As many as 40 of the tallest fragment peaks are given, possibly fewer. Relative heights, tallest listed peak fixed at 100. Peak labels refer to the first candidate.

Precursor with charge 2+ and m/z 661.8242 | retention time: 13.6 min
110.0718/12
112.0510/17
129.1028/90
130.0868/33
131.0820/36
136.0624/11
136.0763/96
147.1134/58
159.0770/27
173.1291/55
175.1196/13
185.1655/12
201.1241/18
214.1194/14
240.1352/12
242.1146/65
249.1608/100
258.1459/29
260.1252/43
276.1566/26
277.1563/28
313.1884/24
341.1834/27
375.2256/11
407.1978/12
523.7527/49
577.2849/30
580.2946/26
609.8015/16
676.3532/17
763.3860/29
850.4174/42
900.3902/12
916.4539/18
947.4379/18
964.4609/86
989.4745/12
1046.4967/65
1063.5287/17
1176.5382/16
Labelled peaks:
  147.1134 y1 +K
  276.1566 y2 +E
  375.2256 y3 +V
  577.2849 y5 +SD
  676.3532 y6 +V
  763.3860 y7 +S
  850.4174 y8 +S
  964.4609 y9 +N
  1063.5287 y10 +V
  159.0770 b2 +SA
  260.1252 b3 +T
  1176.5382 b12
  129.1028 y1-H2O
  130.0868 y1-NH3
  258.1459 y2-H2O
  947.4379 y9-NH3
  1046.4967 y10-NH3
  523.7527 y10-NH3²⁺
  609.8015 y12-NH3²⁺
  242.1146 b3-H2O
  341.1834 b4-H2O
  131.0820 a2
  173.1291 internal-TV-CO
  201.1241 internal-TV
  214.1194 internal-VN
Ranking:
1. SATVNSSVSDVEK (99%)
Modifications: none
Formula: C53H91N15O24
Calculated monoisotopic mass: 1321.6361 Da
Explained intensity: 69%
Backbone bonds with an ion: 10 of 12
Observed mass: 1321.634 Da
Stretches of unproven order: S1-A2, S9-D10

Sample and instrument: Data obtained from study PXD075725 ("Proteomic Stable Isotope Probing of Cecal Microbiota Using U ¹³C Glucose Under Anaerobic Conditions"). Sample conditions: organism: mouse cecal microbiota; treatment: 100% U-13C glucose labelling; medium: deoxygenated M9 medium with 0.3 g/L sodium thioglycolate; setting: anaerobic incubation. Peptides were produced with trypsin as the protease. The measurements used Orbitrap Fusion Lumos as the mass spectrometer and HCD for fragmentation.